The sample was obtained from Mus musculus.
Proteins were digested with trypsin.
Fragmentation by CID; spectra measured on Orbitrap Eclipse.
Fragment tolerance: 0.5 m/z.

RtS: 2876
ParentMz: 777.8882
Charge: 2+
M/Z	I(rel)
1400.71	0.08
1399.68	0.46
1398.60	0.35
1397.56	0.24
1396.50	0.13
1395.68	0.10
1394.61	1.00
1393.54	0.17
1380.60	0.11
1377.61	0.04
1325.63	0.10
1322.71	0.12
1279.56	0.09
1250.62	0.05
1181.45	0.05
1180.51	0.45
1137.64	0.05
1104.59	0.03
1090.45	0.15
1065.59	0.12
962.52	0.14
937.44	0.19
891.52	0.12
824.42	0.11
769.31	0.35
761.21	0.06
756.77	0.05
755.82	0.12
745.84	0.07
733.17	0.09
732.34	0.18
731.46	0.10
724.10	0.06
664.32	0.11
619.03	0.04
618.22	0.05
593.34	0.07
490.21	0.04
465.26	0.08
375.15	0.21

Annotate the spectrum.
y3 = 375.15, y4 = 490.21, y5 = 618.22, y6 = 731.46, y7 = 891.52, y8 = 962.52, y9 = 1090.45, b1 = 465.26, b2 = 593.34, b3 = 664.32, b4 = 824.42, b5 = 937.44, b6 = 1065.59, b7 = 1180.51, b8 = 1279.56, b9 = 1380.60, precursor-H2O²⁺ = 769.31, b7 13C = 1181.45

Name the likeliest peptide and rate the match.
- [TMTpro]-C[Carbamidomethyl]QAC[Carbamidomethyl]LQDVTR, almost certain, 99%

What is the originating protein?
Tumor necrosis factor alpha-induced protein 3 (Tnfaip3, Q60769), residues 506 to 515.

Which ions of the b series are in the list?
b1, b2, b3, b4, b5, b6, b7, b8 and b9.

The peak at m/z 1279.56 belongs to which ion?
Ion: b8. m/z: 1279.56. Corresponds to the first 8 residues (CQACLQDV), charge 1+.

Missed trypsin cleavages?
No.